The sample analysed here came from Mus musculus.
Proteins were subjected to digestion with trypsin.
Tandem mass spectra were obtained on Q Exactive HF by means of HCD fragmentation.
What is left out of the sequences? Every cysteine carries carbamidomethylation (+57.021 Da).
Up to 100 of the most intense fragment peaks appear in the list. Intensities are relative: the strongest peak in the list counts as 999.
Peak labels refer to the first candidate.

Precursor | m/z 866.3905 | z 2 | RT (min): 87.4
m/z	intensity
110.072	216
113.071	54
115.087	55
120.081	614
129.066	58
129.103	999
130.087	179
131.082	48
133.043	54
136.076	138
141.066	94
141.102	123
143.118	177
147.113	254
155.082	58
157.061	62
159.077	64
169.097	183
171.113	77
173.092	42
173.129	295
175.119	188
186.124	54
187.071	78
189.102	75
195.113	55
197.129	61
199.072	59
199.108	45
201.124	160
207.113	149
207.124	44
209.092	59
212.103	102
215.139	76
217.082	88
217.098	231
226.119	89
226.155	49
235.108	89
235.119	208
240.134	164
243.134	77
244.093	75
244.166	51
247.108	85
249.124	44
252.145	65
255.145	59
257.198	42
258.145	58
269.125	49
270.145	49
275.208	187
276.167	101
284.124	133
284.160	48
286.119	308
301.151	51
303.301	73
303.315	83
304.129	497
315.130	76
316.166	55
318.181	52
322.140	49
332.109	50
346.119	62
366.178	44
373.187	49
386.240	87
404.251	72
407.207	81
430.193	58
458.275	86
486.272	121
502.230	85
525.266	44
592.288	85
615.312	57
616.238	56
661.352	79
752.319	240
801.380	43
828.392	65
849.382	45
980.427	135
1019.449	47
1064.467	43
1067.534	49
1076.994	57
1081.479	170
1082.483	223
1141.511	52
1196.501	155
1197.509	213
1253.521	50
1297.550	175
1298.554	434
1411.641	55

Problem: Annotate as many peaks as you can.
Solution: [(175.12, "y1"), (276.17, "y2"), (407.21, "y3"), (592.29, "y5"), (752.32, "y6"), (980.43, "y8"), (1081.48, "y9"), (1196.50, "y10"), (1297.55, "y11"), (235.11, "b2"), (322.14, "b3"), (217.10, "b2-H2O"), (304.13, "b3-H2O"), (207.11, "a2"), (332.11, "int(DTD)"), (346.12, "int(CNA)"), (120.08, "imm(F)"), (133.04, "imm(C(cam))"), (1082.48, "y9 isotope"), (1197.51, "y10 isotope")]

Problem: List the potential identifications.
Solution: FSSITDTDICNAMTR
Assignment confidence: confident

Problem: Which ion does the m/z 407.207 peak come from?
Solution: What appears at m/z 407.207 is y3, namely the last 3 residues (MTR), charge 1+.

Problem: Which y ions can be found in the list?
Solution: y1, y2, y3, y5, y6, y8, y9, y10 and y11.

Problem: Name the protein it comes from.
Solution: DNA topoisomerase 3-beta-1 (Top3b, Q9Z321), residues 152 to 166.